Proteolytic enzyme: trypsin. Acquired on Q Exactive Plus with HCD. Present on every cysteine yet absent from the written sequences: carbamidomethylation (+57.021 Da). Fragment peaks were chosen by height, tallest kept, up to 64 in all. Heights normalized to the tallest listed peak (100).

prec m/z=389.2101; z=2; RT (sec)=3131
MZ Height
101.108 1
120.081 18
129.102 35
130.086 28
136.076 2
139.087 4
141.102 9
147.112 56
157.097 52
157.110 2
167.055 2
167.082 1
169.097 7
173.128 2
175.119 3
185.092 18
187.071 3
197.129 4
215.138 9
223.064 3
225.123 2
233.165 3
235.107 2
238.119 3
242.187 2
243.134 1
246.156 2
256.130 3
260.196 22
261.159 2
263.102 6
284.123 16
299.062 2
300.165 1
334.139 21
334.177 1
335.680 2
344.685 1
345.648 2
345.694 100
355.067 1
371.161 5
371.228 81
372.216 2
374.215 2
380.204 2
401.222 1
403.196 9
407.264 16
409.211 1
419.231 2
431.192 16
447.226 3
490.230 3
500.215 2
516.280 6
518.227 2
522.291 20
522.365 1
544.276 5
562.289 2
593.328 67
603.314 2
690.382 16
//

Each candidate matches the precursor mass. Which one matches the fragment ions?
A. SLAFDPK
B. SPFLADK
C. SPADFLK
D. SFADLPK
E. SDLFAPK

Final answer: C, SPADFLK.

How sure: secure
Explained peaks: y1 147.112, y2 260.196, y3 407.264, y4 522.291, y5 593.328, y6 690.382, y6(2+) 345.694, b2 185.092, b3 256.130, b5 518.227, y1-H2O 129.102, y1-NH3 130.086, y2-H2O 242.187, b2-H2O 167.082, b3-H2O 238.119, b5-H2O 500.215, a2 157.097, a5 490.230, parent-H2O(2+) 380.204, int. PA-CO 141.102, int. PA 169.097, int. AD 187.071, int. FL-CO 233.165, int. DF-CO 235.107, int. FL 261.159, int. DF 263.102, int. PAD 284.123, int. ADF 334.139, int. PADF 431.192, int. ADFL 447.226, int. PADFL 544.276, immonium K 101.108, immonium F 120.081